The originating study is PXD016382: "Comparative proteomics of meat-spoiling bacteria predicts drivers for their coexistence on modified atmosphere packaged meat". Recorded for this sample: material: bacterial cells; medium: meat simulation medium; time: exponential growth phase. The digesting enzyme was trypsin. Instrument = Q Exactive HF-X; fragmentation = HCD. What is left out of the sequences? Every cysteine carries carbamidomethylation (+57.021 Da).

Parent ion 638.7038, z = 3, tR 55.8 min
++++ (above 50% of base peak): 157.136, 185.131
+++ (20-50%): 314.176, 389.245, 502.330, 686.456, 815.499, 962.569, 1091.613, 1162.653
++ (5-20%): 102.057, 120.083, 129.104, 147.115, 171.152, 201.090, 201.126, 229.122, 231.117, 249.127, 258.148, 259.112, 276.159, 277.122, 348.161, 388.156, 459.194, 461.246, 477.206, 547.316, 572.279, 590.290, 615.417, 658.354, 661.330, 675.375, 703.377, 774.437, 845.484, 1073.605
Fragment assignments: y(1) 147.115, y(5) 547.316, y(6) 675.375, y(8) 845.484, b(2) 229.122, y(1)-H2O 129.104, y(6)-NH3 658.354, a(2) 201.126, Imm-E 102.057, Imm-F 120.083
Call: VEIKPLGFNAAVQALESK, 85% / anything else, 15%
Molecular formula: C87H144N22O26 | Calculated monoisotopic mass: 1913.0622 Da | Precursor mass error: +14.3 ppm | Source protein: Glutamine ABC transporter substrate-binding protein GlnH (BTBSAS_90038, A0A1D2L6T5) | Residues: 73-90